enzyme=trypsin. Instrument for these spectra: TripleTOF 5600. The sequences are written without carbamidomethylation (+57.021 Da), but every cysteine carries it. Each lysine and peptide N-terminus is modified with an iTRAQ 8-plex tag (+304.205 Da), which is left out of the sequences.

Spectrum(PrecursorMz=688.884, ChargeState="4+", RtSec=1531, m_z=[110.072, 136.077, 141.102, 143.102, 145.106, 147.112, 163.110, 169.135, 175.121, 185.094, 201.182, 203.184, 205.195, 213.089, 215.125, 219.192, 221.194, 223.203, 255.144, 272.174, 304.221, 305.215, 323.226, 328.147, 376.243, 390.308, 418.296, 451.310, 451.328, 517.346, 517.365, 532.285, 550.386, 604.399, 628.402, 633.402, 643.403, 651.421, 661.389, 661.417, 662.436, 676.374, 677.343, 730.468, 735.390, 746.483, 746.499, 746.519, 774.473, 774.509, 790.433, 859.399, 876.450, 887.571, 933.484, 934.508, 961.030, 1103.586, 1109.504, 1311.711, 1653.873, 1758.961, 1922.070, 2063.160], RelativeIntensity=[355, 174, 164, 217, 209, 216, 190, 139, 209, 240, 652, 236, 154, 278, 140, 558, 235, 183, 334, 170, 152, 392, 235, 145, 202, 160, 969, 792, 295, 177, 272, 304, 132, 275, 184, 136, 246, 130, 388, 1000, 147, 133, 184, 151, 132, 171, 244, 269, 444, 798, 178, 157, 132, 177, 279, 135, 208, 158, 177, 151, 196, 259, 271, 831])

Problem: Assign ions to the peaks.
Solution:
* 451.310 = y1
* 550.386 = y2
* 1103.586 = y7
* 1311.711 = y9
* 1653.873 = y13
* 933.484 = y15²⁺
* 418.296 = b1
* 517.365 = b2
* 604.399 = b3
* 661.417 = b4
* 774.509 = b5
* 887.571 = b6
* 876.450 = y14-NH3²⁺
* 643.403 = b4-H2O
* 390.308 = a1
* 110.072 = H immonium

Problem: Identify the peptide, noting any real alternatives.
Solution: {"LVSGLIPDAGTIHAHGEETVK": "99%"}

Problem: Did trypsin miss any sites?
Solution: There are none.

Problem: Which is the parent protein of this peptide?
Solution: Water stress and hypersensitive response domain-containing protein (Ahy_A07g031510, A0A445C427), residues 105 to 125 (shared; other genes: 1).